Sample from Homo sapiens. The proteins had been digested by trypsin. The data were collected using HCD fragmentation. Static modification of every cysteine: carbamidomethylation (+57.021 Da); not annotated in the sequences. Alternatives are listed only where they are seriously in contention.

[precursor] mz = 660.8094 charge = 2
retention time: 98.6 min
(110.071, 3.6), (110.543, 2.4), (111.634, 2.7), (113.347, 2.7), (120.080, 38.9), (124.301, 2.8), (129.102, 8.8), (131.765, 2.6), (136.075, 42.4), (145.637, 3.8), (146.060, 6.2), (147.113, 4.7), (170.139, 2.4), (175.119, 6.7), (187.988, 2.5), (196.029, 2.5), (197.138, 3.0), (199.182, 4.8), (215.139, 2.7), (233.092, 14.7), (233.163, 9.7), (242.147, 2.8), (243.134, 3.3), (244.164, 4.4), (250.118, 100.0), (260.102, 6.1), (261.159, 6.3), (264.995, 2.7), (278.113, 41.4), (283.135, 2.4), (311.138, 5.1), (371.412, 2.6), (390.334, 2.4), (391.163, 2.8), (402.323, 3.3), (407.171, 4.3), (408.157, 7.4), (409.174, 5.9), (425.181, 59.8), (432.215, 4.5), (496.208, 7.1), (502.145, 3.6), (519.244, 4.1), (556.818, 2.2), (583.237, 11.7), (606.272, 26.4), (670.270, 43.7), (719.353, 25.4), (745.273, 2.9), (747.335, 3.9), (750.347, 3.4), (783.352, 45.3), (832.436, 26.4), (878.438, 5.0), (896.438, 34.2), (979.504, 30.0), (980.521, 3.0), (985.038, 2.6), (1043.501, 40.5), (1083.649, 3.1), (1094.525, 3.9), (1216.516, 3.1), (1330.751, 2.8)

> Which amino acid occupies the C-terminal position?
It is lysine (K).

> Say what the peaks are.
147.113 is y1, 409.174 is y3, 496.208 is y4, 583.237 is y5, 670.270 is y6, 783.352 is y7, 896.438 is y8, 1043.501 is y9, 278.113 is b2, 425.181 is b3, 129.102 is y1-H2O, 391.163 is y3-H2O, 606.272 is y6-CH4SO, 719.353 is y7-CH4SO, 832.436 is y8-CH4SO, 979.504 is y9-CH4SO, 260.102 is b2-H2O, 407.171 is b3-H2O, 408.157 is b3-NH3, 250.118 is a2, 233.163 is int. FL-CO, 261.159 is int. FL, 311.138 is int. YF, 120.080 is immonium F, 136.075 is immonium Y

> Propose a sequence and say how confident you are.
NYFLLSSSM(+15.99)DK
Conf.: firm, 99%

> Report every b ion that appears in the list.
b2 and b3.